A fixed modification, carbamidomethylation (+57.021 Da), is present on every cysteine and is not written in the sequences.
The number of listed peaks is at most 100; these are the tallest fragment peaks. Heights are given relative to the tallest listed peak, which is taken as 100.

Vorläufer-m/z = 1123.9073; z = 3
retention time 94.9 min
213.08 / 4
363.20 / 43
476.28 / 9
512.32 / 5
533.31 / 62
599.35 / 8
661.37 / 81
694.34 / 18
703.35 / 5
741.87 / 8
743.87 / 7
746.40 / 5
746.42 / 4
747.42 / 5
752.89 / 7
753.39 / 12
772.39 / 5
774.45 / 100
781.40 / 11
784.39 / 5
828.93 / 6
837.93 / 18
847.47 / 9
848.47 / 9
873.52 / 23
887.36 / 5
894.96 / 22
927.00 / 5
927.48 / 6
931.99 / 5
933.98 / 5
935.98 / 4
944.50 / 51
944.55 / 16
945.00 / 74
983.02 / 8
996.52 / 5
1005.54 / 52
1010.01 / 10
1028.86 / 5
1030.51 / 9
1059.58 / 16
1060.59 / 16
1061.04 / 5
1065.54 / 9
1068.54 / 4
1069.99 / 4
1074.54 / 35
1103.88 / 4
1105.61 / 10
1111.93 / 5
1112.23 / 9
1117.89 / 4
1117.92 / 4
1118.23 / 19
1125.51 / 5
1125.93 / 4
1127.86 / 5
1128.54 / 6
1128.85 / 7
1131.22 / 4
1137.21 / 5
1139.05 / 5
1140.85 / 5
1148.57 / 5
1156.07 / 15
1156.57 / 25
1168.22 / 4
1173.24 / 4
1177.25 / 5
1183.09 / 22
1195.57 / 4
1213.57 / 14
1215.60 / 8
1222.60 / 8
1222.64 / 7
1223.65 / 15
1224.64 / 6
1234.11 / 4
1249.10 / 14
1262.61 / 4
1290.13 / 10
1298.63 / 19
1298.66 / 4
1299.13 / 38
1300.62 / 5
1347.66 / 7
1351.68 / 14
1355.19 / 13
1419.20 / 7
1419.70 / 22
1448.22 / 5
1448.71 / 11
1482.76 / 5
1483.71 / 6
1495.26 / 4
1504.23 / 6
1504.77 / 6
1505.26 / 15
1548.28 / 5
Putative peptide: RIELSFTGTPDSTVGLNVMEYDAVIQGLSTR
How sure: 99%
Modified residues: none | Formula: C146H237N39O50S | Mass error: +2.3 ppm | Matched intensity: 78% | Measured neutral mass: 3368.700 Da | Stretches of unproven order: R1-L4, G8-T9, P10-T13, S29-R31
Annotated peaks:
363.20 y3
476.28 y4
512.32 b4
533.31 y5
599.35 b5
661.37 y6
694.34 b13-H2O++
703.35 b13++
741.87 y13++
743.87 b14-H2O++
746.42 b6
752.89 b14++
753.39 b14++ 13C
772.39 b15-H2O++
774.45 y7
781.40 b15++
828.93 b16-H2O++
837.93 b16++
847.47 b7
848.47 b7 13C
873.52 y8
894.96 b17++
935.98 b18-NH3++
944.50 b18++
944.55 y9
945.00 b18++ 13C
983.02 y18++
1005.54 b9
1010.01 b19++
1059.58 y10
1060.59 y10 13C
1065.54 b20-H2O++
1068.54 y20-NH3++
1074.54 b20++
1117.89 precursor-H2O+++
1118.23 precursor-NH3+++
1156.07 b21++
1156.57 b21++ 13C
1183.09 y22++
1213.57 b22++
1222.64 y11
1249.10 b23++
1290.13 b24-NH3++
1298.63 b24++
1299.13 b24++ 13C
1351.68 y12
1355.19 b25++
1419.20 b26++
1419.70 b26++ 13C
1495.26 b28-H2O++
1504.77 b14

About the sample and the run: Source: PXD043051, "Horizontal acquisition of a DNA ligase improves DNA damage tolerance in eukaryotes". The sample was prepared from Adineta vaga. The sample: material: whole animal soluble protein extract. The digest was prepared with trypsin. Recorded on timsTOF Pro.